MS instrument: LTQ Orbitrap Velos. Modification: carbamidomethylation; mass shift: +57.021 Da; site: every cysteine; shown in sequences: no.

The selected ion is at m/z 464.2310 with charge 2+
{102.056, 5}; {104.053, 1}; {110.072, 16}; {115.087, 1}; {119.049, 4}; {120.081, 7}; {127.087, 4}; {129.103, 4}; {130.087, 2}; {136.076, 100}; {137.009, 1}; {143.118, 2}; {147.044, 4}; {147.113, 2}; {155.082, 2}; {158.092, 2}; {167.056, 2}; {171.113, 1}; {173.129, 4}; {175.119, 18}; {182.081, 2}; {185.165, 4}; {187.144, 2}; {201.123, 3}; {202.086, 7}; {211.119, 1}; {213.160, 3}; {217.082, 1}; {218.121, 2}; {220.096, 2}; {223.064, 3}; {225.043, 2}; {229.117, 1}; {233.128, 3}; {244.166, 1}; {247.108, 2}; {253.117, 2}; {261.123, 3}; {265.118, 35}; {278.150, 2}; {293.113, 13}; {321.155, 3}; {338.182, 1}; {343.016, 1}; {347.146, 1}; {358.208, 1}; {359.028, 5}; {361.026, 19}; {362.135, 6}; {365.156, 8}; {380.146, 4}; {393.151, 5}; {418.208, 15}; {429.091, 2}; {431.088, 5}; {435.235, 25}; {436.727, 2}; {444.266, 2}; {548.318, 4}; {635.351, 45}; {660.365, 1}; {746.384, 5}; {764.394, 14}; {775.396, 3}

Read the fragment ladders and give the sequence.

The uncharged mass of the precursor at m/z 464.2310 (2+) is 926.447 Da.

y series read C-terminus first; origin at water plus a proton (19.018):
y1 175.119: +156.101 = R
y3 435.235: +260.116 = possibly L/I + M(+15.99), or P + Y (order not shown)
y4 548.318: +113.083 = L/I
y5 635.351: +87.033 = S
y6 764.394: +129.043 = E
Step from the final y ion to the whole peptide (MH+): 163.06 = Y

b series from the N-terminal end, starting value H+ (1.007):
b2 293.113: +292.106 = possibly E + Y (order not shown)
b3 380.146: +87.033 = S

The steps fix YESL[260.116 Da]R, where a mass stands for residues that they leave open. L = Leu or Ile.

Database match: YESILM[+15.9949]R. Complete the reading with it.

- LM[+15.9949]: calculated 260.119, observed 260.116
The whole peptide comes to 926.453 Da, against 926.447 measured.

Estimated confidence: 99%
Peak labels: [(175.12, "y1+"), (435.24, "y3+"), (548.32, "y4+"), (635.35, "y5+"), (764.39, "y6+"), (293.11, "b2+"), (380.15, "b3+"), (158.09, "y1-NH3+"), (418.21, "y3-NH3+"), (746.38, "y6-H2O+"), (362.14, "b3-H2O+"), (265.12, "a2+"), (173.13, "int(SI-CO)"), (201.12, "int(SI)"), (217.08, "int(ES)"), (233.13, "int(LM[+15.9949]-CO)"), (261.12, "int(LM[+15.9949])"), (102.06, "imm E"), (104.05, "imm M"), (136.08, "imm Y")]